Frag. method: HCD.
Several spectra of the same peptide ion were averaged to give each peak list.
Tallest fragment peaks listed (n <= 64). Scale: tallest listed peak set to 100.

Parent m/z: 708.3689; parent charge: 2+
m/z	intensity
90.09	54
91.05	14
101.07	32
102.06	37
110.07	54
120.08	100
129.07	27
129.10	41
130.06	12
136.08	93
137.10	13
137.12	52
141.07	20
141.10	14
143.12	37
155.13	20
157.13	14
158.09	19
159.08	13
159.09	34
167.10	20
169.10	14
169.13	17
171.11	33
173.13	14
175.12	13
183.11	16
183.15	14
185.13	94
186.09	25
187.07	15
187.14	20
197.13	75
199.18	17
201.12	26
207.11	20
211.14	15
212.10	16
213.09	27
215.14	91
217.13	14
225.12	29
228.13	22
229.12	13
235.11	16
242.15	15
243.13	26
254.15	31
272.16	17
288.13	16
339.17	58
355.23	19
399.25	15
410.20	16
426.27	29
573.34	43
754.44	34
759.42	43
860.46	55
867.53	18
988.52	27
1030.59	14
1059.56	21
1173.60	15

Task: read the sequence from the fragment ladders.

For the precursor at m/z 708.3689 in charge state 2+, the neutral mass is 1414.723 Da.

With water plus a proton (19.018) as the starting point, the y ladder from the C-terminus reads:
y1 185.13: +166.11 = R(+10.01)
y3 355.23: +170.10 = tentatively A + V, or G + L/I, order unknown
y4 426.27: +71.04 = A
y5 573.34: +147.07 = F
y6 759.42: +186.08 = W
y7 860.46: +101.04 = T
y8 988.52: +128.06 = Q
y9 1059.56: +71.04 = A
y10 1173.60: +114.04 = N
Interval from the last y ion to the full peptide (MH+): 242.13 = tentatively E + L/I, or K + N, order unknown

Partial sequence: [242.13 Da]NAQTWFA[170.10 Da]R[+10.0083].

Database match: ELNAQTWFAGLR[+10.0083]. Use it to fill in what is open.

Gap 242.13 -> EL (242.127)
Gap 170.10 -> GL (170.106)
The peptide's calculated mass is 1414.723 Da.

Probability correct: 99%
Annotated peaks: 120.08 Imm-F; 185.13 y1+; 215.14 a2+; 339.17 b3-H2O+; 860.46 y7+; 573.34 y5+; 759.42 y6+; 102.06 a1+; 159.09 Imm-W; 101.07 Imm-Q; 225.12 b2-H2O+; 426.27 y4+; 988.52 y8+; 243.13 b2+; 1059.56 y9+; 355.23 y3+; 410.20 b4-H2O+; 1173.60 y10+; 242.15 int(AGL)